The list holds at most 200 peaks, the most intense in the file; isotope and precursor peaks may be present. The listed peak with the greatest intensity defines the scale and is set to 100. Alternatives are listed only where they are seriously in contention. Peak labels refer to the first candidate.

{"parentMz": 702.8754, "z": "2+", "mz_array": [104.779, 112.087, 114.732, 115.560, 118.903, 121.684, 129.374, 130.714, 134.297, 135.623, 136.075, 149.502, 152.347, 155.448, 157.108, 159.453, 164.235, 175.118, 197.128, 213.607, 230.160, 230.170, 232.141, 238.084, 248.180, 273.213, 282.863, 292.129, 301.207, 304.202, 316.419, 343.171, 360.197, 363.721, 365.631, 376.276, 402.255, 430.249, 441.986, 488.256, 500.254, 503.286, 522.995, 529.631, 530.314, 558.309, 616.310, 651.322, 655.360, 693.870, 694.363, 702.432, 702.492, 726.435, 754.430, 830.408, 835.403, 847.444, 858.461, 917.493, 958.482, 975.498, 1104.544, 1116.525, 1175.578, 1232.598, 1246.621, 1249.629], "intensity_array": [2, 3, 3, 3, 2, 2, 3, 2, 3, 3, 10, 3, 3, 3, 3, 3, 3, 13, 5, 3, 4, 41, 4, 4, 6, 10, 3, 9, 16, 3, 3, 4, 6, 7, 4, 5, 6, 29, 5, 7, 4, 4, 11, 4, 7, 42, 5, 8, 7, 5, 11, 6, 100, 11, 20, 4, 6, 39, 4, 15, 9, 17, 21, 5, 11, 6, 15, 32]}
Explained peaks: 175.118 = y1+ +R, 232.141 = y2+ +G, 360.197 = y3+ +Q, 488.256 = y4+ +Q, 651.322 = y5+ +Y, 847.444 = y7+ +PV, 975.498 = y8+ +Q, 1104.544 = y9+ +E, 301.207 = b1+ +[+229.1629]-A, 430.249 = b2+ +E, 558.309 = b3+ +Q, 655.360 = b4+ +P, 754.430 = b5+ +V, 917.493 = b6+ +Y, 157.108 = y1-H2O+, 343.171 = y3-NH3+, 830.408 = y7-NH3+, 958.482 = y8-NH3+, 273.213 = a1+, 402.255 = a2+, 530.314 = a3+, 726.435 = a5+, 693.870 = prec-H2O++, 694.363 = prec-NH3++, 197.128 = int PV, 292.129 = int YQ, 616.310 = int PVYQQ, 112.087 = Imm-R-NH3, 136.075 = Imm-Y, 230.170 = tag ion
Best hit: [+229.1629]-AEQPVYQQGR (confidence 99%)
Modified residues: a TMT 6/10/11-plex tag on the N-terminus
Theoretical neutral mass: 1403.7360 Da
Error: +0.2 ppm
Explained intensity: 57%
Bonds covered: 9 of 9
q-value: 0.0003
Measured neutral mass: 1403.736 Da
Order not shown by the fragments: none

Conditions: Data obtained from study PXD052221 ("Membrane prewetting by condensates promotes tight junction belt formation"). The sample is from Canis lupus familiaris. Sample details: strain: MDCK-II. The protein sample was treated with trypsin for digestion. Spectrometer: Orbitrap Fusion Lumos.